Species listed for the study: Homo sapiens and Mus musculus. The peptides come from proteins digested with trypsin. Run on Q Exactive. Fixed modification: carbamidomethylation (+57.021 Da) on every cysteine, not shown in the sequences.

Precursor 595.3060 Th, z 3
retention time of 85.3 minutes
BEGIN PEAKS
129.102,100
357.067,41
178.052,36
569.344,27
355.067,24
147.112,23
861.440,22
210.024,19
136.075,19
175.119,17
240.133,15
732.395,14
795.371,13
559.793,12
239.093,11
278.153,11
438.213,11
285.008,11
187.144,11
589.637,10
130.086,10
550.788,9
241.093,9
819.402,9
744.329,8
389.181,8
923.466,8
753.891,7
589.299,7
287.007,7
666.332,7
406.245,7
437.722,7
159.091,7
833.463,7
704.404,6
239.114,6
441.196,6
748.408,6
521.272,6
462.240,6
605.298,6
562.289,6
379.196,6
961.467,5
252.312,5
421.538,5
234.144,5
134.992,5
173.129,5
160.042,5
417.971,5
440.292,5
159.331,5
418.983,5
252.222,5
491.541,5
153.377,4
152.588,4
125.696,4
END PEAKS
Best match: ARIVEYEKEMEKMK
Confidence in the match: very high
Competing matches: none found
Calculated monoisotopic mass: 1782.9008 Da; Precursor error: -2.6 ppm; Matched intensity: 49%; Backbone bonds with an ion: 9 of 13; Protein: ATP synthase peripheral stalk subunit d, mitochondrial (ATP5PD, O75947); Observed mass: 1782.896 Da
Peak identities:
129.102 y1-18
130.086 y1-17
136.075 Y immonium
147.112 y1
278.153 y2
389.181 y6-18^2+
406.245 y3
440.292 b4
462.240 y7^2+
550.788 b9-18^2+
559.793 b9^2+
569.344 b5
589.299 parent-18^3+
589.637 parent-17^3+
666.332 y5
704.404 a6
732.395 b6
753.891 b12^2+
795.371 y6
819.402 b13^2+
861.440 b7
923.466 y7